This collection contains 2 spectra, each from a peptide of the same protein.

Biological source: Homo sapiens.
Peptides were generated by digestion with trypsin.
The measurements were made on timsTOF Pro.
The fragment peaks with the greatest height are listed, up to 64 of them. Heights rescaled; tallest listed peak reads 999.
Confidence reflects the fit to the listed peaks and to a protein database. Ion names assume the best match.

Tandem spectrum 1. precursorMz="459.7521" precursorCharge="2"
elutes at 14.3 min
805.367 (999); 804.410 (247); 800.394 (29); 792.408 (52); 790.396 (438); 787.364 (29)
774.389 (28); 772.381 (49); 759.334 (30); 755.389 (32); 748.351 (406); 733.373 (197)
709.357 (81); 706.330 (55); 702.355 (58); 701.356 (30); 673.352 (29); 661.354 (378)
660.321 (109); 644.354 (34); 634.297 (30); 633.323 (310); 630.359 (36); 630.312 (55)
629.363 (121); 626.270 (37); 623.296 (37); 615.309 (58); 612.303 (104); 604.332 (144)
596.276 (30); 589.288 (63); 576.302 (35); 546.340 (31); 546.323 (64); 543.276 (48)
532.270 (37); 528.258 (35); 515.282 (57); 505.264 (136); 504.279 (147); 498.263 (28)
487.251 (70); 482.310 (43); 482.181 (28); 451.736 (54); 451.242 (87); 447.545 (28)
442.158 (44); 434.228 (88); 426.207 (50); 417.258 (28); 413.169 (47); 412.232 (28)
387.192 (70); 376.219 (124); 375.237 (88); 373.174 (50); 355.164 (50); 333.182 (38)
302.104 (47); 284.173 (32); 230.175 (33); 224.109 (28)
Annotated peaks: 355.164 [b3-H2O], 373.174 [b3], 376.219 [y4], 387.192 [y8-NH3++], 413.169 [b4-NH3], 451.242 [prec-NH3++], 515.282 [a5], 543.276 [b5], 546.323 [y6], 612.303 [b6-H2O], 630.312 [b6], 661.354 [y7], 673.352 [a7], 701.356 [b7], 772.381 [b8], 790.396 [y8]
What it could be:
  KEDGISAAK (secure)

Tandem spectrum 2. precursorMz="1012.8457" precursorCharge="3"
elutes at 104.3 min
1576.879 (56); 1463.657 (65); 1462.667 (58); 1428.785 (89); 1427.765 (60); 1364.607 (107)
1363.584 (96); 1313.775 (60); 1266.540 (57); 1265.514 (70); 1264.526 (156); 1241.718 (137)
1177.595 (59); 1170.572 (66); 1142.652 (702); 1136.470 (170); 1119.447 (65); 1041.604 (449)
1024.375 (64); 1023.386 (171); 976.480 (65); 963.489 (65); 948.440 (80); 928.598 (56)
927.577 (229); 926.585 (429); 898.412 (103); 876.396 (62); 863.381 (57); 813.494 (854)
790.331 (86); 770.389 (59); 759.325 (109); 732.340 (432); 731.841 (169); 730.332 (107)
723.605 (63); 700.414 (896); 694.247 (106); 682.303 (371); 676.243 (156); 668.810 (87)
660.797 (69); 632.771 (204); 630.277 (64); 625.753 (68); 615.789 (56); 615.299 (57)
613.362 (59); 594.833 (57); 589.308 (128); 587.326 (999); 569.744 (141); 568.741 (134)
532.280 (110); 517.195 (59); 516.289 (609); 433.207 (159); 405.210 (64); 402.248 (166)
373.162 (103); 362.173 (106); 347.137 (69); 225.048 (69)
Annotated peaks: 347.137 [TC[+71.0371]A internal], 362.173 [VFD internal], 402.248 [y3], 433.207 [VFDA internal], 516.289 [y4], 587.326 [y5], 676.243 [b6-H2O], 694.247 [b6], 700.414 [y6], 813.494 [y7], 926.585 [y8], 1023.386 [b9], 1041.604 [y9], 1119.447 [b10-NH3], 1136.470 [b10], 1142.652 [y10], 1241.718 [y11], 1264.526 [b11], 1363.584 [b12], 1462.667 [b13]
What it could be:
  MTC[+71.0371]ATDTNNIQVVFDAVTDIIIANNLR (secure)

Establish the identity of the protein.
Guanine nucleotide-binding protein G(o) subunit alpha (GNAO1, P09471).

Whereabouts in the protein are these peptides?
KEDGISAAK (24-32), MTCATDTNNIQVVFDAVTDIIIANNLR (323-349).

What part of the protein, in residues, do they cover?
Sequence coverage is 10% (36 of 354 residues).